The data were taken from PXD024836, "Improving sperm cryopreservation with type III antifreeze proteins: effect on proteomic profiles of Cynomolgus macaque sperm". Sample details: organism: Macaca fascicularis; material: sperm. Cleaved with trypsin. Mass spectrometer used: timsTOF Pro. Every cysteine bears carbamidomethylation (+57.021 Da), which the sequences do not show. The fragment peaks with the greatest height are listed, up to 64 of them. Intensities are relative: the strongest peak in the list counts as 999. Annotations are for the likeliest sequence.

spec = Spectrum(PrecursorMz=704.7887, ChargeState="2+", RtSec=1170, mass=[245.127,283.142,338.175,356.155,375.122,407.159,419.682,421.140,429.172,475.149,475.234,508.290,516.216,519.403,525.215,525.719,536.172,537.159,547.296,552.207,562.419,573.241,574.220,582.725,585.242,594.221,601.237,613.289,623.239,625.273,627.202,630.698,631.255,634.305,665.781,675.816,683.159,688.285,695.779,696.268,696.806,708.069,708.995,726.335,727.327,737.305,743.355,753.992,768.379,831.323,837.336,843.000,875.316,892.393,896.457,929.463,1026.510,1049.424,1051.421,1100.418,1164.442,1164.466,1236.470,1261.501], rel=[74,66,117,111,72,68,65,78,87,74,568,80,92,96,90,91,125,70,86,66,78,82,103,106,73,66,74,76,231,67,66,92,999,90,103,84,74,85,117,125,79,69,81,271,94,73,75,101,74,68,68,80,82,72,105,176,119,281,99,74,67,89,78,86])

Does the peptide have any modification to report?
No.

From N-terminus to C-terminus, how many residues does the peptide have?
10 residues in total.

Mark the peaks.
mz,ion
245.127,b2
338.175,y2
475.234,y3
525.215,y7 2+
525.719,y7 2+ M+1
536.172,internal PDCY
574.220,y8-NH3 2+
582.725,y8 2+
631.255,y9 2+
695.779,prec-H2O 2+
696.268,prec-NH3 2+
726.335,y5
1049.424,y7
1164.442,y8
1261.501,y9

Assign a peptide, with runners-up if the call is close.
FPDCYNHHYR, very high, 99%